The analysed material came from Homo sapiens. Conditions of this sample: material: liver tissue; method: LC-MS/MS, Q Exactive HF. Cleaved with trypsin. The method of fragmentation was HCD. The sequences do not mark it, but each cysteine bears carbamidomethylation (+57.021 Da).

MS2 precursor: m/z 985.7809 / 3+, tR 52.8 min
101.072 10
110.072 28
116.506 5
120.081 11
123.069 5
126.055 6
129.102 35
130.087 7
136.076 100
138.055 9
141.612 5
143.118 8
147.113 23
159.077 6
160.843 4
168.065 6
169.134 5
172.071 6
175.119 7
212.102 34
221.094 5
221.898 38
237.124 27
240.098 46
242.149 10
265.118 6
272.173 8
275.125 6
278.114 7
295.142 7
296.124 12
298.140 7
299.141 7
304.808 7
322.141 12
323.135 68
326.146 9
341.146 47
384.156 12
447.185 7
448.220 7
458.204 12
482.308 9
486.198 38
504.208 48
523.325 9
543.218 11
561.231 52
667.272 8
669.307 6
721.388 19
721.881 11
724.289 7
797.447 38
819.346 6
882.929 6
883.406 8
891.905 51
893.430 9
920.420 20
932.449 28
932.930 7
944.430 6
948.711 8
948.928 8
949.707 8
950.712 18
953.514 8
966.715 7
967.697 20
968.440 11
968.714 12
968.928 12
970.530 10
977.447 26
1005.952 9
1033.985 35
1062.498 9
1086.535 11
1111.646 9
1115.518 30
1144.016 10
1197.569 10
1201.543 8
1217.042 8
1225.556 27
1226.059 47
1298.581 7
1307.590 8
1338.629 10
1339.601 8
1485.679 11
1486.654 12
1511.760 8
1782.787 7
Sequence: [Acetyl]-QATYGYYLGNPAEFHDSSDHHTFKK
Assignment confidence: high
Competing matches: none found
PTMs: acetylation on the N-terminus; Elemental formula: C134H183N35O42; Calculated monoisotopic mass: 2954.3260 Da; Share of listed intensity explained: 41%; Bonds covered: 13 of 24; Protein: Reticulocalbin-1 (RCN1, Q15293); Protein positions: 142-166; Measured neutral mass: 2954.321 Da; Residues the ladder does not order: Q1-Y4, G5-Y6, P11-E13, S17-D19, T22-K24
Fragment matches:
- imm Q, 101.072
- imm H, 110.072
- imm F, 120.081
- y1-18, 129.102
- y1-17, 130.087
- imm Y, 136.076
- y1, 147.113
- internal-PAE, 298.140
- internal-TYG, 322.141
- internal-YGY, 384.156
- y7-17(2+), 448.220
- y4, 523.325
- y6, 797.447
- y15-17(2+), 883.406
- y15(2+), 891.905
- y16(2+), 948.928
- y17-18(2+), 968.440
- y17-17(2+), 968.928
- y17(2+), 977.447
- y18(2+), 1033.985
- y9, 1086.535
- y19(2+), 1115.518
- y10, 1201.543
- y21-17(2+), 1217.042
- y21(2+), 1225.556
- y21(2+) iso1, 1226.059
- y22-17(2+), 1298.581
- y11, 1338.629
- y12, 1485.679
- y15, 1782.787